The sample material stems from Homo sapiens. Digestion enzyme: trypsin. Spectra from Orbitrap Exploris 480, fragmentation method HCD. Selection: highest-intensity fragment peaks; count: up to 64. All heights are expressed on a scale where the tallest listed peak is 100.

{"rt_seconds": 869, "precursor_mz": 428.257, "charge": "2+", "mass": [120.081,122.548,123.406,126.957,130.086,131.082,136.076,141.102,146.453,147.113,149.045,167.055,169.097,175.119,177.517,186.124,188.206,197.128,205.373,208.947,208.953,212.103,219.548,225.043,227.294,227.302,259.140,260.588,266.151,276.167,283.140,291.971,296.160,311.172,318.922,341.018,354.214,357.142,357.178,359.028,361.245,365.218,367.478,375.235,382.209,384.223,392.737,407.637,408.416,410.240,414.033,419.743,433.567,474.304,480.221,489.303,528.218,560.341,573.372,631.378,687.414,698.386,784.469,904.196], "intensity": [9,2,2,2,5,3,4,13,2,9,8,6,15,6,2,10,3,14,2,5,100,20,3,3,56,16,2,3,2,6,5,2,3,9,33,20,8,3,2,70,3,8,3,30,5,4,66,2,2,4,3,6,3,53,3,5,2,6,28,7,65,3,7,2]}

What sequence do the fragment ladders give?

Since the precursor at m/z 428.257 has charge 2+, its neutral mass is 854.499 Da.

Here is the y series, read from the C-terminus and starting from water plus a proton (19.018):
y1 175.119: +156.101 = R
y2 276.167: +101.048 = T
y3 375.235: +99.068 = V
y4 474.304: +99.069 = V
y5 573.372: +99.068 = V
y6 687.414: +114.042 = N
y7 784.469: +97.055 = P
The whole peptide (MH+) lies 71.04 above the last y ion, matching A

Stepping through the b ions from the N-terminus, beginning from a proton (1.007):
b2 169.097: +168.090 = a mass that would fit A + P
b3 283.140: +114.043 = N
b4 382.209: +99.069 = V

The sequence assigned to this spectrum is APNVVVTR, and its computed mass is 854.497 Da.

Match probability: 99%
Labelled peaks:
| m/z | ion |
|---|---|
| 392.74 | y7^2 |
| 687.41 | y6 |
| 474.30 | y4 |
| 375.24 | y3 |
| 573.37 | y5 |
| 169.10 | b2 |
| 141.10 | a2 |
| 311.17 | int. PNV |
| 354.21 | a4 |
| 784.47 | y7 |
| 419.74 | p-NH3^2 |
| 175.12 | y1 |
| 276.17 | y2 |
| 382.21 | b4 |
| 283.14 | b3 |
| 410.24 | int. PNVV |
| 384.22 | y7-NH3^2 |
| 259.14 | y2-NH3 |